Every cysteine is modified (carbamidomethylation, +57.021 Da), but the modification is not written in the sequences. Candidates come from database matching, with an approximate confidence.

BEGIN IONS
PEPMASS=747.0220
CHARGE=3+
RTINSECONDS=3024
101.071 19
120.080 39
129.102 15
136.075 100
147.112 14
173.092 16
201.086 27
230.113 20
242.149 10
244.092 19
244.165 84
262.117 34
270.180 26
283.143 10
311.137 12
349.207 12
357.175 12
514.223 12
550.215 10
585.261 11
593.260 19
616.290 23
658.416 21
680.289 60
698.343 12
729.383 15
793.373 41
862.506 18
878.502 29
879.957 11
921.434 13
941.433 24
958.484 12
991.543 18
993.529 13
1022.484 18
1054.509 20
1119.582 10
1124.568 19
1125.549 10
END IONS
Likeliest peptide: AEGQQALDQLYTQLSSM[Oxidation]DPK
Probability: 0.99
Not ruled out: none
Molecular formula: C94H151N25O36S
Monoisotopic mass: 2238.0474 Da
Precursor error: -1.5 ppm
Bonds covered: 13 of 19
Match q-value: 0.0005
Measured neutral mass: 2238.044 Da
Explained peaks: imm(Y) = 136.075; y2 = 244.165; y6 = 680.289; y7 = 793.373; b2 = 201.086; b9 = 941.433; y6-CH4SO = 616.290; a3 = 230.113; b10 = 1054.509; y5 = 593.260; imm(Q) = 101.071; internal-DQ = 244.092; y9 = 1022.484; a2 = 173.092; y1-H2O = 129.102; y1 = 147.112; y8 = 921.434; internal-LDQ = 357.175; b7 = 698.343; y9-CH4SO = 958.484; b5 = 514.223; b6 = 585.261; internal-QL = 242.149

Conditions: Proteins were proteolysed with trypsin. MS instrument: Q Exactive HF-X.